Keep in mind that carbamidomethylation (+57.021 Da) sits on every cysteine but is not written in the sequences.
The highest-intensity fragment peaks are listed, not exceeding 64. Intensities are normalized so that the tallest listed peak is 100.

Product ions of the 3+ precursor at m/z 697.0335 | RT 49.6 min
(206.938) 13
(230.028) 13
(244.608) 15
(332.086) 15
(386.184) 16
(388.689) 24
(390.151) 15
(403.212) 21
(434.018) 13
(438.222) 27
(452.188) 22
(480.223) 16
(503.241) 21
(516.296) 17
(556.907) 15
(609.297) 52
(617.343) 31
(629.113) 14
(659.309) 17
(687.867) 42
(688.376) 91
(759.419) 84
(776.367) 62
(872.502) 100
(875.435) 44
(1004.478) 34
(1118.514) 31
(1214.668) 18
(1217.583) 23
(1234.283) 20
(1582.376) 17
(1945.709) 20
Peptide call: HADQPNLVENVLAATIPMR
Match probability: 99%
Elemental formula: C90H149N27O28S
Calculated monoisotopic mass: 2088.0786 Da
Precursor error: +0.0 ppm
Backbone bonds with an ion: 11 of 18
Protein: Kynurenine 3-monooxygenase (BNA4, G0S2M8)
Location: 67-85
Measured neutral mass: 2088.079 Da
Stretches of unproven order: H1-Q4, P5-L7, P17-R19
Interpreted peaks: y3+ +PMR (403.212) | y4+ +I (516.296) | y5+ +T (617.343) | y6+ +A (688.376) | y7+ +A (759.419) | y8+ +L (872.502) | b4+ (452.188) | b7+ +PNL (776.367) | b7++ (388.689) | b8+ +V (875.435) | b8++ (438.222) | b9+ +E (1004.478) | b10+ +N (1118.514) | b11+ +V (1217.583) | b11++ (609.297) | y3-NH3+ (386.184)

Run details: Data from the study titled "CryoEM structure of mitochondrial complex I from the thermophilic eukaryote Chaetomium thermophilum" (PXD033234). Organism(s): Thermochaetoides thermophila. Mitochondrial complex I was purified from the thermophilic fungus Chaetomium thermophilum for a cryo-EM structure study. A single proteomic run checks the protein composition of the purified complex. Sample conditions: material: purified mitochondrial complex I. Digestion was done with trypsin. Peptides were fragmented with HCD and the spectra were recorded on Orbitrap Fusion Lumos.